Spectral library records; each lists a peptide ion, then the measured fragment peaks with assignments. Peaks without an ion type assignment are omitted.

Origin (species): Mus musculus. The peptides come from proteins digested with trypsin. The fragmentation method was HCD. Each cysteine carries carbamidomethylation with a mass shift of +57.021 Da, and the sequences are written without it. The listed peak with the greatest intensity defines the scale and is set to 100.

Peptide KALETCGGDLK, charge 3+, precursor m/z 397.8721
101.108 -> 6.8 <a1>
102.056 -> 22.1 <imm. E>
129.103 -> 100.0 <y1-H2O>
130.087 -> 46.8 <y1-NH3>
133.043 -> 46.1 <imm. C(cam)>
147.113 -> 69.8 <y1>
182.129 -> 10.9 <b2-H2O>
183.113 -> 21.1 <b2-NH3>
200.140 -> 16.1 <b2>
213.124 -> 5.2 <b4-NH3++>
230.077 -> 19.1 <int. GGD>
242.187 -> 7.9 <y2-H2O>
260.197 -> 55.9 <y2>
263.155 -> 5.2 <b5-H2O++>
295.213 -> 10.3 <b3-H2O>
296.197 -> 6.9 <b3-NH3>
313.224 -> 15.2 <b3>
375.224 -> 5.1 <y3>
390.108 -> 12.8 <int. CGGD>
414.272 -> 5.4 <a4>
424.256 -> 8.9 <b4-H2O>
432.246 -> 9.1 <y4>
442.266 -> 12.5 <b4>
489.267 -> 42.7 <y5>
525.304 -> 10.1 <b5-H2O>
649.298 -> 8.0 <y6>
How sure: 0.99

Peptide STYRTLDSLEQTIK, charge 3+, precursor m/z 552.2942
101.071 -> 34.9 <imm. Q>
102.055 -> 22.8 <imm. E>
129.102 -> 81.3 <y1-H2O>
130.086 -> 65.8 <y1-NH3>
136.076 -> 56.8 <imm. Y>
147.113 -> 100.0 <y1>
161.092 -> 86.4 <a2>
189.087 -> 44.6 <b2>
260.197 -> 30.0 <y2>
296.150 -> 21.3 <b5-H2O++>
361.244 -> 27.4 <y3>
471.293 -> 16.7 <y4-H2O>
472.274 -> 24.4 <y4-NH3>
489.302 -> 28.5 <y4>
508.252 -> 17.7 <b4>
581.304 -> 16.6 <a5>
600.333 -> 30.0 <y5-H2O>
609.299 -> 23.3 <b5>
618.345 -> 76.3 <y5>
733.896 -> 27.7 <y12++>
818.463 -> 29.5 <y7>
837.408 -> 65.7 <b7>
906.431 -> 33.1 <b8-H2O>
924.441 -> 32.0 <b8>
933.487 -> 27.3 <y8>
How sure: 0.99

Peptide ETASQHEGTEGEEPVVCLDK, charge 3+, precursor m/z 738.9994
102.055 -> 61.5 <a1>
110.072 -> 22.3 <imm. H>
129.102 -> 11.3 <y1-H2O>
130.086 -> 7.8 <y1-NH3>
141.066 -> 11.1 <int. AS-H2O>
147.113 -> 14.6 <y1>
159.076 -> 15.3 <int. AS>
169.061 -> 5.4 <int. EG-H2O>
169.134 -> 38.7 <int. PV-CO>
187.071 -> 31.4 <int. EG>
197.129 -> 28.7 <int. PV>
203.103 -> 16.1 <a2>
213.087 -> 25.0 <b2-H2O>
231.098 -> 12.7 <b2>
241.082 -> 12.6 <int. EE-H2O>
246.127 -> 11.2 <int. CL-CO>
249.098 -> 7.2 <int. HE-H2O>
259.092 -> 6.1 <int. EE>
260.107 -> 16.8 <int. VC>
262.140 -> 28.4 <y2>
267.108 -> 9.3 <int. HE>
274.122 -> 8.0 <int. CL>
284.124 -> 8.1 <b3-H2O>
296.197 -> 16.1 <int. PVV>
298.103 -> 6.2 <int. EGE-H2O>
316.114 -> 8.6 <int. EGE>
375.224 -> 21.7 <y3>
389.148 -> 14.1 <int. CLD>
415.725 -> 34.8 <y7++>
456.227 -> 15.6 <int. PVVC>
488.217 -> 8.9 <int. VCLD>
535.255 -> 60.5 <y4>
569.310 -> 5.7 <int. PVVCL>
634.323 -> 63.5 <y5>
636.273 -> 14.2 <b6-H2O>
654.284 -> 6.7 <b6>
684.337 -> 10.8 <int. PVVCLD>
733.391 -> 26.0 <y6>
765.315 -> 16.2 <b7-H2O>
822.337 -> 13.9 <b8-H2O>
830.443 -> 100.0 <y7>
840.345 -> 5.3 <b8>
923.385 -> 12.5 <b9-H2O>
941.474 -> 7.6 <y8-H2O>
959.484 -> 12.3 <y8>
1052.432 -> 9.6 <b10-H2O>
1109.447 -> 9.3 <b11-H2O>
1145.545 -> 5.5 <y10>
1238.493 -> 5.9 <b12-H2O>
How sure: 0.99

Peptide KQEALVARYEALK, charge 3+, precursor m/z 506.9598
101.071 -> 10.3 <imm. Q>
120.081 -> 8.3 <b2-H2O++>
129.102 -> 100.0 <y1-H2O>
130.086 -> 61.9 <y1-NH3>
136.076 -> 87.7 <imm. Y>
147.113 -> 66.8 <y1>
239.150 -> 5.0 <b2-H2O>
240.134 -> 9.0 <b2-NH3>
260.197 -> 8.3 <y2>
329.145 -> 5.7 <int. QEA>
331.234 -> 5.1 <y3>
594.822 -> 4.5 <b10++>
687.380 -> 4.5 <y12-NH3++>
850.478 -> 8.1 <y7>
949.548 -> 6.9 <y8>
1133.668 -> 5.3 <y10>
How sure: 0.99

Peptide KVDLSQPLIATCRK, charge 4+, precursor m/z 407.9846
101.071 -> 43.9 <imm. Q>
129.102 -> 46.4 <y1-H2O>
130.086 -> 14.8 <y1-NH3>
147.113 -> 18.4 <y1>
200.176 -> 7.8 <a2>
211.144 -> 80.6 <b2-NH3>
263.155 -> 13.0 <b5-H2O++>
318.168 -> 11.4 <y5++>
320.188 -> 9.7 <y8+++>
324.229 -> 7.9 <int. PLI>
325.187 -> 11.7 <b3-H2O>
326.171 -> 11.0 <b3-NH3>
343.198 -> 32.6 <b3>
374.710 -> 20.7 <y6++>
428.287 -> 19.6 <a4>
431.252 -> 9.0 <y7++>
456.282 -> 27.4 <b4>
463.244 -> 14.6 <y3>
479.779 -> 27.0 <y8++>
489.224 -> 7.1 <int. ATCR>
525.304 -> 16.3 <b5-H2O>
564.293 -> 38.6 <y4>
617.318 -> 7.3 <y5-H2O>
618.303 -> 8.7 <y5-NH3>
635.329 -> 100.0 <y5>
733.402 -> 10.0 <b13-NH3++>
748.413 -> 71.5 <y6>
861.497 -> 23.4 <y7>
How sure: 0.99